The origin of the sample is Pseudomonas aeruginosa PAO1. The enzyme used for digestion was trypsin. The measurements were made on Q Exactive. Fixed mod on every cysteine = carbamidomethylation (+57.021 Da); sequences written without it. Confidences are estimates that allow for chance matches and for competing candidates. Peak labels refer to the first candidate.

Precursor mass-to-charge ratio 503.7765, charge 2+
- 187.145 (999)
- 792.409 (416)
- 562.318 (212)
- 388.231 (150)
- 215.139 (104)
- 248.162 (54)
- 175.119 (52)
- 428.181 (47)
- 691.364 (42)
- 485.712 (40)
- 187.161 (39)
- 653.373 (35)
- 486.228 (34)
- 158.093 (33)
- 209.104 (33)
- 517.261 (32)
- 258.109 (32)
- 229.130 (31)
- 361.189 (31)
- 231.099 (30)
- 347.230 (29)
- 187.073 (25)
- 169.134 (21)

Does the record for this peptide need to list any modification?
Modifications to report: none.

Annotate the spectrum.
248.162 (y2 +TK), 347.230 (y3 +V), 562.318 (y6 +GGT), 691.364 (y7 +E), 792.409 (y8 +T), 215.139 (b2 +TI), 187.145 (a2), 187.073 (EG internal), 231.099 (TE internal)

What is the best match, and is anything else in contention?
TITEGGTVTK (confident)

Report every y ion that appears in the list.
y2, y3, y6, y7 and y8.

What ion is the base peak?
m/z 187.145 = a2; the first 2 residues (TI), charge 1+, minus CO.